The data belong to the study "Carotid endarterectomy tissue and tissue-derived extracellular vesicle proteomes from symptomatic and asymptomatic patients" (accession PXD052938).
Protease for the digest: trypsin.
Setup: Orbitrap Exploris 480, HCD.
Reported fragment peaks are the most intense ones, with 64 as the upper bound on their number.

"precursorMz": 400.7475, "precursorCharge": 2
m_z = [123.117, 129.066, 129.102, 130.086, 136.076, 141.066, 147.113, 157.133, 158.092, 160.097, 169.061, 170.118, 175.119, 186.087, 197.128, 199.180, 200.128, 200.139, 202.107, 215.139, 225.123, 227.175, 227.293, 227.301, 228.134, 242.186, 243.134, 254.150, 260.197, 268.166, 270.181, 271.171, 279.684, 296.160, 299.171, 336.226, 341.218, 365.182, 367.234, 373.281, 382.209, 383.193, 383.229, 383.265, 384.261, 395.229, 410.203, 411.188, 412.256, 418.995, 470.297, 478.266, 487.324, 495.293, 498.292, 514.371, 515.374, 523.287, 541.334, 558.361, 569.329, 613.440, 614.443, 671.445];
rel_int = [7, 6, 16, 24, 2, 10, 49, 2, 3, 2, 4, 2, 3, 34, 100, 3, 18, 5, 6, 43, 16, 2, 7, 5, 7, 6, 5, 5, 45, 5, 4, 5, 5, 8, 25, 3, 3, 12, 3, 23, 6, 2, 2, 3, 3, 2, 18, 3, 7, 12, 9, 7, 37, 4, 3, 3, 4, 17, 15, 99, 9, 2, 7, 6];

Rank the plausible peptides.
ELANILK
How sure: firm

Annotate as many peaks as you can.
129.102 = y1-H2O; 130.086 = y1-NH3; 147.113 = y1; 158.092 = int AN-CO; 186.087 = int AN; 199.180 = int IL-CO; 200.139 = int NI-CO; 215.139 = a2; 225.123 = b2-H2O; 227.175 = int IL; 228.134 = int NI; 242.186 = y2-H2O; 243.134 = b2; 260.197 = y2; 271.171 = y5-NH3++; 279.684 = y5++; 296.160 = b3-H2O; 299.171 = int LAN; 336.226 = y6++; 341.218 = int NIL; 373.281 = y3; 410.203 = b4-H2O; 411.188 = b4-NH3; 412.256 = int LANI; 470.297 = y4-NH3; 487.324 = y4; 523.287 = b5-H2O; 541.334 = y5-NH3; 558.361 = y5; 671.445 = y6

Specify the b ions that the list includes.
b2.

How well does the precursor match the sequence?
Using the theoretical m/z of 400.7475, one obtains an error of +0.1 ppm.

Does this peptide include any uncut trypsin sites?
Count: 0.